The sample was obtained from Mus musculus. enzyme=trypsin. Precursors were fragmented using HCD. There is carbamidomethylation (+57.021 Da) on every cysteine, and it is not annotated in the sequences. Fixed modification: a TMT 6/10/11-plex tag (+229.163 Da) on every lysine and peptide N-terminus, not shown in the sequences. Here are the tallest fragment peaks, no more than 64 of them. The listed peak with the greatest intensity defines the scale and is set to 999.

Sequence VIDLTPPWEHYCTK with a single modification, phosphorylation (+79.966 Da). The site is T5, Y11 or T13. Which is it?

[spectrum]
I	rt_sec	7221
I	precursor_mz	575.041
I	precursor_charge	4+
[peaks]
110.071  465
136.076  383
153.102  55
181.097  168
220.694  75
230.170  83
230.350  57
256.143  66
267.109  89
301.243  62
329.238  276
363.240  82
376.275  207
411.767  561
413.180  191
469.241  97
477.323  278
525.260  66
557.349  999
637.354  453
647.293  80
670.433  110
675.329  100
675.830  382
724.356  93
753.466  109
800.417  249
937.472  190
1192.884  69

The observation of y8^2 at 675.329, y4 at 800.417 and y5 at 937.472 is consistent with T5 and inconsistent with Y11. It is T5, and not T13, that fits y2 at 477.323, y3 at 637.354 and y4 at 800.417. Site = T5; peptide = VIDLT[+79.9663]PPWEHYCTK.

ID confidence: almost certain
Identified fragments: y1 = 376.275, y2 = 477.323, y3 = 637.354, y4 = 800.417, y5 = 937.472, y5^2 = 469.241, y8^2 = 675.329, b1 = 329.238, b3 = 557.349, b4 = 670.433, b5-98 = 753.466, a1 = 301.243, int EH = 267.109, int PWE = 413.180, int PPWEH = 647.293, H immonium = 110.071, Y immonium = 136.076, cleaved tag = 230.170